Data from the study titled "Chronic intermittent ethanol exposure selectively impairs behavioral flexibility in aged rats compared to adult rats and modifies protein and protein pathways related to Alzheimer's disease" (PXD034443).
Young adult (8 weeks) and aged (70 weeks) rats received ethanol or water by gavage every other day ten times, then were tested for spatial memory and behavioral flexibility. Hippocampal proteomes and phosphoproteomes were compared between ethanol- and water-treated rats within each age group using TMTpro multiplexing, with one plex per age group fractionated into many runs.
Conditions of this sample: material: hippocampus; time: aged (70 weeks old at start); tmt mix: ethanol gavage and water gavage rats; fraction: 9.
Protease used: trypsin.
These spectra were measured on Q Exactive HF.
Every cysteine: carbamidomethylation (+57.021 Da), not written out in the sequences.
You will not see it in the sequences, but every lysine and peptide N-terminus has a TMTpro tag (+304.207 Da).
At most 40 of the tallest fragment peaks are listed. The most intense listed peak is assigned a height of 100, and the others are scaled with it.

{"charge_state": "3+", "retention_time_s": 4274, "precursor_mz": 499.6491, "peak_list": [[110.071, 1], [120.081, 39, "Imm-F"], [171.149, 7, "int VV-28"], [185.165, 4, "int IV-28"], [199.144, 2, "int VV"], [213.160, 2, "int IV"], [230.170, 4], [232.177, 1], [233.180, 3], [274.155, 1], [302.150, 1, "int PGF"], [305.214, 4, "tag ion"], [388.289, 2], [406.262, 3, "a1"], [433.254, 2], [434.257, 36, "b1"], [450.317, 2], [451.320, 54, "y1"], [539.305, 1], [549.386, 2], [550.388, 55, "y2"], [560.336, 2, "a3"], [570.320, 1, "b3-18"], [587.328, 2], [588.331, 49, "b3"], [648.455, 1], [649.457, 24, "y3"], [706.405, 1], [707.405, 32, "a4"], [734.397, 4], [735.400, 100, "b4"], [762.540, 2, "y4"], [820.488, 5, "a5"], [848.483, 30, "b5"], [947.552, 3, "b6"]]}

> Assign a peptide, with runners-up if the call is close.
{"EPGFIVVK": "almost certain"}

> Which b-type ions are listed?
b1, b3, b4, b5 and b6.

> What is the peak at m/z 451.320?
At m/z 451.320 the ion is y1, which denotes the last residue (K), charge 1+.